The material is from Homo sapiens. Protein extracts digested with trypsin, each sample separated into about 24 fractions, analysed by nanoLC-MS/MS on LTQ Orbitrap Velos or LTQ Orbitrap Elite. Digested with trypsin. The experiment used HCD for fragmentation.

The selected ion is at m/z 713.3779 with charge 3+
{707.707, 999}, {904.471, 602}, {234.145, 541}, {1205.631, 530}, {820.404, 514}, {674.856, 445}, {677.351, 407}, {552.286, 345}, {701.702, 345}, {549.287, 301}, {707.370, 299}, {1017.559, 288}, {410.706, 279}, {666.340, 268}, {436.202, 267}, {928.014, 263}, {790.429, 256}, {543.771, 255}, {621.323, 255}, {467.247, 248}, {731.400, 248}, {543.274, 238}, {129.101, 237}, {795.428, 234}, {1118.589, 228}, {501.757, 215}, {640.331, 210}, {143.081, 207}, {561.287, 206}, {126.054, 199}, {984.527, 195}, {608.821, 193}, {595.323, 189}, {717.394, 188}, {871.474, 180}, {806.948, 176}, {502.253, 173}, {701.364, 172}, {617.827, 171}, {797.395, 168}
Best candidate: (ac)-QNLERHISTLNIQLSDSK (0.99)
Molecular formula: C90H152N28O32
Calculated monoisotopic mass: 2137.1127 Da
Protein: Myosin-11 (MYH11, P35749)
Residues: 1360-1377
Species: Homo sapiens
Interpreted peaks:
{707.707, 999} p-NH3^3+, {904.471, 602} y8, {234.145, 541} y2, {1205.631, 530} y11, {820.404, 514} b6, {674.856, 445} b11^2+, {677.351, 407} y6, {552.286, 345} b9-H2O^2+, {701.702, 345} ?, {549.287, 301} y5, {707.370, 299} p-H2O^3+, {1017.559, 288} y9, {410.706, 279} b6^2+, {666.340, 268} b11-NH3^2+, {436.202, 267} y4, {928.014, 263} ?, {790.429, 256} y7, {543.771, 255} ?, {621.323, 255} ?, {467.247, 248} b7^2+, {731.400, 248} b12^2+, {543.274, 238} ?, {129.101, 237} y1-H2O, {795.428, 234} b13^2+, {1118.589, 228} y10, {501.757, 215} b8-H2O^2+, {640.331, 210} ?, {143.081, 207} a1, {561.287, 206} b9^2+, {126.054, 199} ?, {984.527, 195} y17^2+, {608.821, 193} b10-H2O^2+, {595.323, 189} ?, {717.394, 188} ?, {871.474, 180} ?, {806.948, 176} ?, {502.253, 173} b8-NH3^2+, {701.364, 172} ?, {617.827, 171} b10^2+, {797.395, 168} ?